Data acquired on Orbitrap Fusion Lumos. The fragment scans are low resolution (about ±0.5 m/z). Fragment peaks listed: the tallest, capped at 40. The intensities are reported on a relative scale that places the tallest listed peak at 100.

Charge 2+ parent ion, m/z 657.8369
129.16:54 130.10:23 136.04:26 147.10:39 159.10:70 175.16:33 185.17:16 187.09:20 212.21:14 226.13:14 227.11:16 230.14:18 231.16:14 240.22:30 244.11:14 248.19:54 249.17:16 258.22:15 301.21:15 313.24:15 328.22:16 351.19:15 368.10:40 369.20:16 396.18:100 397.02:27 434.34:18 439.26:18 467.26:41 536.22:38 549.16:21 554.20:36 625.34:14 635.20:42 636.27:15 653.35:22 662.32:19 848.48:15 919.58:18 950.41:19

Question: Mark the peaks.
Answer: 147.10 y1; 248.19 y2; 434.34 y4; 662.32 y6; 848.48 y8; 919.58 y9; 396.18 b3; 467.26 b4; 554.20 b5; 653.35 b6; 129.16 y1-18; 230.14 y2-18; 536.22 b5-18; 950.41 b9-18; 368.10 a3; 439.26 a4; 625.34 a6; 397.02 b3+i

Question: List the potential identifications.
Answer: {"[Ammonia-loss]-QFHASVIDSVTK": 0.98}

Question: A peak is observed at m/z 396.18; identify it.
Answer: The peak at m/z 396.18 comes from b3, that is, the first 3 residues (QFH), charge 1+.

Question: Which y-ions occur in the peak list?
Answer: y1, y2, y4, y6, y8 and y9.

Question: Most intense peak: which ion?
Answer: Peak at m/z 396.18, assigned b3: the first 3 residues (QFH), charge 1+.